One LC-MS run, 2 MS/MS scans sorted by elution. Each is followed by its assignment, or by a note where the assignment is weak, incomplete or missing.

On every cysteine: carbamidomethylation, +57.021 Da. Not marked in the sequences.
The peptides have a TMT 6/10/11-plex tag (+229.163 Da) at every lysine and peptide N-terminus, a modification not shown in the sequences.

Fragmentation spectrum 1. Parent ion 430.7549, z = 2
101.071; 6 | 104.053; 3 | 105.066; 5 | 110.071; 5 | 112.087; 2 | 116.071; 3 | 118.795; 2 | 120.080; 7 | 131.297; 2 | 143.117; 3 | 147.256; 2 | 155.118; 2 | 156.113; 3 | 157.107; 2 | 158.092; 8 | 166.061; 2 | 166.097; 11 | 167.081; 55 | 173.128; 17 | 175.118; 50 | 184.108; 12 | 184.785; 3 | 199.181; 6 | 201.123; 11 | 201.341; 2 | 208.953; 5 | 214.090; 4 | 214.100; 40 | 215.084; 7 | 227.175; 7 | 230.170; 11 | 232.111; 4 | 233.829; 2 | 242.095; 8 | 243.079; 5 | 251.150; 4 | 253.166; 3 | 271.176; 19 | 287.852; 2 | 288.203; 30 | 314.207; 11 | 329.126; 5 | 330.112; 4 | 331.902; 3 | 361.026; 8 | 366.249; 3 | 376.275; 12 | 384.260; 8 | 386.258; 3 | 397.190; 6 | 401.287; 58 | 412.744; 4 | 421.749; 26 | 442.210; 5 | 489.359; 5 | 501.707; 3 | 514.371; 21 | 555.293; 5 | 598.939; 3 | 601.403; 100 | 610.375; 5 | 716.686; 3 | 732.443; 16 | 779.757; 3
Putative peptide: no peptide assigned

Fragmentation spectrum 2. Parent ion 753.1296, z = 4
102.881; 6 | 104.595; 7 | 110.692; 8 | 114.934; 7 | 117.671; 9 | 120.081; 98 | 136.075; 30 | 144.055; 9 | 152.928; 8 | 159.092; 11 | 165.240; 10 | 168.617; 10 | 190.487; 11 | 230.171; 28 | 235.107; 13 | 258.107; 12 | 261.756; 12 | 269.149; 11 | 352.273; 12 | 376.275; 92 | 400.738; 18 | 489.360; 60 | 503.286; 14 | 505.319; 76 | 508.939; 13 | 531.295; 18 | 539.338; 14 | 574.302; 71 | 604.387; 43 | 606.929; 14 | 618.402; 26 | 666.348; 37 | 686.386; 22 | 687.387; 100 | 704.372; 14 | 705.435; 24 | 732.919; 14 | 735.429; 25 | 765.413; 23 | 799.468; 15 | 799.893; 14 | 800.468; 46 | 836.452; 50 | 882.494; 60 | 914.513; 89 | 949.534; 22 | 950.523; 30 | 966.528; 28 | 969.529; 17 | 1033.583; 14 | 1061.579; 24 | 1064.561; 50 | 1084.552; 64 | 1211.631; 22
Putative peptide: none found

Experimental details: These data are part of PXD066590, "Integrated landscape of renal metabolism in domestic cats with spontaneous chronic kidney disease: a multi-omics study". The biological source of the sample is Felis catus. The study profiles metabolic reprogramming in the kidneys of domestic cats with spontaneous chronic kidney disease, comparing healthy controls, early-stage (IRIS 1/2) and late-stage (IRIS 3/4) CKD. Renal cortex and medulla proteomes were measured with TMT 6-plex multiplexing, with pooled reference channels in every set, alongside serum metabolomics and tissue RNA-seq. Sample details: material: kidney medulla. Digestion was done with trypsin. Instrument = Orbitrap Fusion Lumos.